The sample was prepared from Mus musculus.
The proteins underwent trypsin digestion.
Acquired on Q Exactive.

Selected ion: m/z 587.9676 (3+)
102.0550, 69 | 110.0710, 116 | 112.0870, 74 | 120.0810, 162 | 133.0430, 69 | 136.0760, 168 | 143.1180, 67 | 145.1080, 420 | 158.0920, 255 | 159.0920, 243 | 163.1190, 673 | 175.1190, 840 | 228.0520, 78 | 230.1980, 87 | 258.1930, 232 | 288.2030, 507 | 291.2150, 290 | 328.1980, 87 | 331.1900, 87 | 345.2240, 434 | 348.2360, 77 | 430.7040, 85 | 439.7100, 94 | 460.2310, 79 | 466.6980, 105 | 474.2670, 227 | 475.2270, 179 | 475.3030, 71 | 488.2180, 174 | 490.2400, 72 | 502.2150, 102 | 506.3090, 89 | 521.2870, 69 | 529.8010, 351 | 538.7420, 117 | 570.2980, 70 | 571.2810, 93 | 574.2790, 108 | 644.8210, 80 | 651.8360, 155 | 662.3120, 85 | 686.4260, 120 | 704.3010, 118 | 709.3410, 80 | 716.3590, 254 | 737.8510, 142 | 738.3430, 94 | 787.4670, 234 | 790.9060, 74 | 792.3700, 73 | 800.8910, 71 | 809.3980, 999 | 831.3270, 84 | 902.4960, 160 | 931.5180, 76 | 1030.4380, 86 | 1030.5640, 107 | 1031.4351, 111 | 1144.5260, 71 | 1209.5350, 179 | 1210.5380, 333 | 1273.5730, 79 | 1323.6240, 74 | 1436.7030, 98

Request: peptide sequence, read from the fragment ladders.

Precursor at m/z 587.9676 and 3+, hence neutral mass 1760.881 Da.

y ladder, starting at 19.018 for water plus a proton, read from the C-terminus:
y1 175.1190: +156.1012 = R
y2 288.2030: +113.0840 = L/I
y3 345.2240: +57.0210 = G
y4 474.2670: +129.0430 = E
y6 686.4260: +212.1590 = possibly L/I + V (order not shown)
y7 787.4670: +101.0410 = T
y8 902.4960: +115.0290 = D
Difference between MH+ and the last y ion: 859.39 = a stretch that the mass alone does not identify

Take a proton (1.007) as the start and read the b series from the N-terminus:
b1 331.1900: +330.1827 = W with the terminal +144.10
b2 460.2310: +129.0410 = E
b4 704.3010: +244.0700 = possibly D + E, or M(+15.99) + P (order not shown)

Between the cleavages of b 704.3010 and y 902.4960, by the precursor mass: 156.10 = R

These singly charged ions give only part of the sequence: [iTRAQ4plex]-WE{244.0700}RDT{212.1590}EGLR. Mass does not tell L from I, so L stands for either.

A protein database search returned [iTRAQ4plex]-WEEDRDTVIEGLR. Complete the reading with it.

The gap of 244.0700 is ED, calculated 244.070.
The gap of 212.1590 is VI, calculated 212.152.
Its calculated mass is 1760.882 Da, and the precursor gives 1760.881.

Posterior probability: 99%
Annotation:
102.0550  immonium E
112.0870  immonium R-NH3
145.1080  tag ion
158.0920  y1-NH3
159.0920  immonium W
175.1190  y1
288.2030  y2
328.1980  y3-NH3
331.1900  b1
345.2240  y3
430.7040  b5^2
460.2310  b2
474.2670  y4
488.2180  b6^2
521.2870  y9-NH3^2
529.8010  y9^2
538.7420  b7^2
644.8210  b9^2
651.8360  y11^2
686.4260  y6
704.3010  b4
709.3410  b10^2
716.3590  y12^2
737.8510  b11^2
787.4670  y7
902.4960  y8